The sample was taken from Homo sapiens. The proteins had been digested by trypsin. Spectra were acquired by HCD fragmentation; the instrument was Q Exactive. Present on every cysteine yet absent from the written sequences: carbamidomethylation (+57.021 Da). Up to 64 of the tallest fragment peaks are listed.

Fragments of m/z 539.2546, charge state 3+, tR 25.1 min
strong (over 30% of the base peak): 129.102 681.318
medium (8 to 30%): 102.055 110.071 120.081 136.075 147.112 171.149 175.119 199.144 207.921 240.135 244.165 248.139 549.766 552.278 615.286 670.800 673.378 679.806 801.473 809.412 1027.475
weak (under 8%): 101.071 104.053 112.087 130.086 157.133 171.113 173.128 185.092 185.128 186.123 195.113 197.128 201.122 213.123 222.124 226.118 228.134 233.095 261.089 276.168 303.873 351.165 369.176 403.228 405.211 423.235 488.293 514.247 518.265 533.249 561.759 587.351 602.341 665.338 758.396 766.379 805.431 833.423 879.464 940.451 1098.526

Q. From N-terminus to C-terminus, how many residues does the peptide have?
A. It has 13 residues.

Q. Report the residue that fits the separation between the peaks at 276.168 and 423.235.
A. The match is phenylalanine (F): gap 147.067, residue mass 147.068.

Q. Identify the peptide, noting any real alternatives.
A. EKEMASMKEEFTR 0.99

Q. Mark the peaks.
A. 681.318: y5; 175.119: y1; 809.412: y6; 240.135: b2-H2O; 552.278: y4; 679.806: y11++; 120.081: F immonium; 670.800: b11++; 102.055: a1; 549.766: y9++; 615.286: y10++; 423.235: y3; 940.451: y7; 104.053: M immonium; 1098.526: y9; 533.249: precursor-H2O+++; 369.176: b3-H2O; 233.095: int EM-CO; 514.247: y8++; 261.089: int EM; 185.092: b3-H2O++; 276.168: y2; 405.211: y6++; 112.087: R-NH3 immonium

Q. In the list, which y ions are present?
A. y1, y2, y3, y4, y5, y6, y7, y8, y9, y10 and y11.